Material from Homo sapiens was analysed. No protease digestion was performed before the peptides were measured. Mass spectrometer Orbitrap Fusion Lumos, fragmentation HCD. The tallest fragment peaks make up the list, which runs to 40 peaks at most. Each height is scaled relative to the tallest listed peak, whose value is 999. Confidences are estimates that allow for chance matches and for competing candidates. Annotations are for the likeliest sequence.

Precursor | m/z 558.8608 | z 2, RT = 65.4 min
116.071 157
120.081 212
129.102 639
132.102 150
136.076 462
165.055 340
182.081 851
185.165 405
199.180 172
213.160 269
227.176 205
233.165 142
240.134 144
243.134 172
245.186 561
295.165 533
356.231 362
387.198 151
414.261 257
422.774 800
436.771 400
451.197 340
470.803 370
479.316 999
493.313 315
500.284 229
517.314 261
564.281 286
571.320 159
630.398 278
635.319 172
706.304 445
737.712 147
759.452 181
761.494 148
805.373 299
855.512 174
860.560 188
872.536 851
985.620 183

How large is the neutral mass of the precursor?
The neutral mass is 1115.707 Da, from (m/z − 1.00728) × 2.

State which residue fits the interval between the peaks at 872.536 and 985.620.
Gap 113.084: leucine or isoleucine (L/I), residue mass 113.084.

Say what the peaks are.
872.536: b7; 245.186: y2; 436.771: b7++; 356.231: b3; 493.313: b8++; 517.314: KQFL internal; 120.081: imm. F; 227.176: y2-H2O; 860.560: y7; 985.620: b8; 759.452: b6; 855.512: b7-NH3; 132.102: y1; 761.494: y6; 240.134: b2-NH3

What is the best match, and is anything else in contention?
KQVKQFLLL
Match probability: 99%

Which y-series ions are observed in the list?
y1, y2, y6 and y7.

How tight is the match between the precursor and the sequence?
The theoretical value, m/z 558.8606, yields a relative error of +0.3 ppm.

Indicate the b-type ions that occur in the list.
b3, b6, b7 and b8.